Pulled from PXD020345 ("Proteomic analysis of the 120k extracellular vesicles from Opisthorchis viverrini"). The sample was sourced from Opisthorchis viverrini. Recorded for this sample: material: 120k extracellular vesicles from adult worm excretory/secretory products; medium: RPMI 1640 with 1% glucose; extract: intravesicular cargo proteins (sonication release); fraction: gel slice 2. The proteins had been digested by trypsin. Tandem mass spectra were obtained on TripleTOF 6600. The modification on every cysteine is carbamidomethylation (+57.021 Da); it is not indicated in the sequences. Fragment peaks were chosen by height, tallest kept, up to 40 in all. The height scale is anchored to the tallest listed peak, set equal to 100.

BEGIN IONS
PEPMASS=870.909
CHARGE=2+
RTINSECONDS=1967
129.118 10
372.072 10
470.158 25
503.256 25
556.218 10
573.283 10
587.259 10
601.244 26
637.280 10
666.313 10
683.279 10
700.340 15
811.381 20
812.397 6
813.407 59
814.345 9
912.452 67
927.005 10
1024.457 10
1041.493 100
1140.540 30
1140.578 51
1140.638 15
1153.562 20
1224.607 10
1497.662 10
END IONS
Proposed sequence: ENEDLVEVFYQAER
Assignment confidence: 90%
PTMs: none | Molecular formula: C76H113N19O28 | Share of listed intensity explained: 65% | Bonds covered: 6 of 13 | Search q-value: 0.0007 | Protein match: SSD domain-containing protein (T265_09470, A0A074Z5P5) | Protein positions: 605-618 | Species: Opisthorchis viverrini | Residues whose order the peaks leave open: E1-L5, Q11-R14
Peak identities:
470.158 → b_4-H2O
503.256 → y_4
601.244 → b_5
666.313 → y_5
683.279 → b_6-NH3
813.407 → y_6
912.452 → y_7
1024.457 → y_8-NH3
1041.493 → y_8
1140.578 → y_9